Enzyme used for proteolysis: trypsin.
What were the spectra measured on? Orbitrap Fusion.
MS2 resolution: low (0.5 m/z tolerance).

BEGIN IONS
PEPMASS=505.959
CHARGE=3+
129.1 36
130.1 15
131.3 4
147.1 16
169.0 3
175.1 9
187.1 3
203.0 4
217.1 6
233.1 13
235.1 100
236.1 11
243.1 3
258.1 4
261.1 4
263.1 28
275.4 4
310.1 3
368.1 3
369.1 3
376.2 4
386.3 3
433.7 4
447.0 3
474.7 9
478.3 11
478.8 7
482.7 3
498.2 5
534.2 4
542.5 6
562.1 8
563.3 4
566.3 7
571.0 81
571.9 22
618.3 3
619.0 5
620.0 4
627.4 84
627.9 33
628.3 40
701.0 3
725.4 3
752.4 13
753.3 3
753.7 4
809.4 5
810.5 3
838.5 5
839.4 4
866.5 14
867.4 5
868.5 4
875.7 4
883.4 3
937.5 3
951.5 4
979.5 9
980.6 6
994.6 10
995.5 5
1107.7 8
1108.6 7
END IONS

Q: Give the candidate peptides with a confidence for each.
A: DFLGQGVRPSALKK
Confidence: 0.99

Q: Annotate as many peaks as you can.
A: a2 at 235.1 | y12^2+ at 627.4 | y11^2+ at 571.0 | y1-H2O at 129.1 | b2 at 263.1 | y1 at 147.1 | y9^2+ at 478.3 | y10^2+ at 542.5 | y2 at 275.4 | b3 at 376.2 | b6 at 618.3 | y13^2+ at 701.0

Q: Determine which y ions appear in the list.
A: y1, y2, y9, y10, y11, y12 and y13.